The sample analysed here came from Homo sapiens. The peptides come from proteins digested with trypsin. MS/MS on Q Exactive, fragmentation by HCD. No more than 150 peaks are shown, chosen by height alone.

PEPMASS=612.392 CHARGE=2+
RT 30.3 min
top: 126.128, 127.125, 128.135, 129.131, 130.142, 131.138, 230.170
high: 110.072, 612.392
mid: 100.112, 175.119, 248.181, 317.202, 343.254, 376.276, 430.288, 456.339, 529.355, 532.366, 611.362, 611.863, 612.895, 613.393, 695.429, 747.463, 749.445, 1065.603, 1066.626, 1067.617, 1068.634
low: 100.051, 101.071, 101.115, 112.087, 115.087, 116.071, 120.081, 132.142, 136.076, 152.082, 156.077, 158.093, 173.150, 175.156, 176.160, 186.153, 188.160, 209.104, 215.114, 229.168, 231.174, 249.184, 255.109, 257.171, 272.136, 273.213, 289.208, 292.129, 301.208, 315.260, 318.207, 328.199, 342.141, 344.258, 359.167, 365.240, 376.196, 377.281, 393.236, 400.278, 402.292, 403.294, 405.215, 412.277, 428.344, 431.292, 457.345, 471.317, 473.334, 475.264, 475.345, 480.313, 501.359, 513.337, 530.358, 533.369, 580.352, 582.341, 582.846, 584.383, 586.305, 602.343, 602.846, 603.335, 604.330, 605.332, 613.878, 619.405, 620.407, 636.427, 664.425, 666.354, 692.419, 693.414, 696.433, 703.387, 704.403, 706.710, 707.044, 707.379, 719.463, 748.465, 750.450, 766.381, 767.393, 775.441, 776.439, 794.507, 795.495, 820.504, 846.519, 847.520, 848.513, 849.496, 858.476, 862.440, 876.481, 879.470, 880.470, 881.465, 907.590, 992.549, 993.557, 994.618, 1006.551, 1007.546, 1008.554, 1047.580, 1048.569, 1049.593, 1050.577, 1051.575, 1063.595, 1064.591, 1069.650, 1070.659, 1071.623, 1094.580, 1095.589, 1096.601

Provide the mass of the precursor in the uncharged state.
1222.769 Da, from (m/z − 1.00728) × 2.

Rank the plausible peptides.
#1 [TMT6plex]-SIVYGVK[TMT6plex], 99%

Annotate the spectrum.
reporter at 126.128, reporter at 127.125, reporter at 128.135, reporter at 129.131, reporter at 130.142, reporter at 131.138, reporter M+1 at 132.142, immonium Y at 136.076, tag ion at 230.170, tag ion M+1 at 231.174, a1+ at 289.208, b1+ at 317.202, b1+ M+1 at 318.207, y1+ at 376.276, y1+ M+1 at 377.281, a2+ at 402.292, a2+ M+1 at 403.294, b2-H2O+ at 412.277, b2+ at 430.288, b2+ M+1 at 431.292, y2+ at 475.345, a3+ at 501.359, b3+ at 529.355, b3+ M+1 at 530.358, y3+ at 532.366, y3+ M+1 at 533.369, prec++ at 612.392, prec++ M+1 at 612.895, prec++ M+2 at 613.393, a4+ at 664.425, b4+ at 692.419, y4+ at 695.429, y4+ M+1 at 696.433, b5+ at 749.445, b5+ M+1 at 750.450, y5+ at 794.507, b6+ at 848.513, y6+ at 907.590